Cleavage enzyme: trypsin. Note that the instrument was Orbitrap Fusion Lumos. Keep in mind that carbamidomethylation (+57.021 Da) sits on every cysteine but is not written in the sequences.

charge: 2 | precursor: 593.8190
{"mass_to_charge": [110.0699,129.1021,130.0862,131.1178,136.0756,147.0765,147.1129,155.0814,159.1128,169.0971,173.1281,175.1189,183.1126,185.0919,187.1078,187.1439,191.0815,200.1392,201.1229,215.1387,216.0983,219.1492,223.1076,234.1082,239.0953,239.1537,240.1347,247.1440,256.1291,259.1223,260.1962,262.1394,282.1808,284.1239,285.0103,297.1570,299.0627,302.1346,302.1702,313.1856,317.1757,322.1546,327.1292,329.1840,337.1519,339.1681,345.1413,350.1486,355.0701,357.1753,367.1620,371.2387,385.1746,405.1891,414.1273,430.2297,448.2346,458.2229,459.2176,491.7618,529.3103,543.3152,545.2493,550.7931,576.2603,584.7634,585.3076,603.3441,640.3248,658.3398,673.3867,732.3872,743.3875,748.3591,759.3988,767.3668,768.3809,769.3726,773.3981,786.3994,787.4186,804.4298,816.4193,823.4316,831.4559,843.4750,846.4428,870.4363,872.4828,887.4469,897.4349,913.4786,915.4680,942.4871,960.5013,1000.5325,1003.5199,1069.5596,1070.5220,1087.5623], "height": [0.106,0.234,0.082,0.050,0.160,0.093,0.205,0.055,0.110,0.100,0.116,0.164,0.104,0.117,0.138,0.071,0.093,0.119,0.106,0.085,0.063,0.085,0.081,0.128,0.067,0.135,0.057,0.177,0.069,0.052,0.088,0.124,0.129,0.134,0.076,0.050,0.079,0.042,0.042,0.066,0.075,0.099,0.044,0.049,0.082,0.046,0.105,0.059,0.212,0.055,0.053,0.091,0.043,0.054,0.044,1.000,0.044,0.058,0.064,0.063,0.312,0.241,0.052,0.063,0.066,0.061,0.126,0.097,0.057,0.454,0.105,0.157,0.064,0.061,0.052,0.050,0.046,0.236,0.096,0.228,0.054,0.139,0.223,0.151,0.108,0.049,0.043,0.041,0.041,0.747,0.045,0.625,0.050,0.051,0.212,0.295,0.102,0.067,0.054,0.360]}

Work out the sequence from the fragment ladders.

Neutral precursor mass: 1185.623 Da, from m/z 593.8190 at charge 2+.

y ladder (C-terminus first), start = water + proton (19.018):
y1 147.1129: +128.0951 = K
y2 262.1394: +115.0265 = D
y4 430.2297: +168.0903 = a gap consistent with A + P
y5 543.3152: +113.0855 = L/I
y6 658.3398: +115.0246 = D
y7 786.3994: +128.0596 = Q
y8 887.4469: +101.0475 = T
y9 1000.5325: +113.0856 = L/I
y10 1087.5623: +87.0298 = S
Delta (MH+ - last y): 99.07 = V

That gives VSLTQDL<gap 168.0903>DK; these steps do not settle the rest. Read L as L or I.

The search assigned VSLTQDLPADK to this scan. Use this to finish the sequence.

168.0903: PA, 168.090 by calculation
Total: 1185.624 Da calculated, 1185.623 Da from the precursor.

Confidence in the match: 99%
Peak assignments:
147.11 y1+
262.14 y2+
430.23 y4+
543.32 y5+
658.34 y6+
786.40 y7+
887.45 y8+
1000.53 y9+
1087.56 y10+
187.11 b2+
129.10 y1-H2O+
130.09 y1-NH3+
640.32 y6-H2O+
769.37 y7-NH3+
491.76 y9-H2O++
1069.56 y10-H2O+
169.10 b2-H2O+
282.18 b3-H2O+
159.11 a2+
585.31 precursor-NH3++
284.12 internal-PAD
302.17 internal-SLT
327.13 internal-TQD-H2O
345.14 internal-TQD
357.18 internal-QDL
458.22 internal-LTQD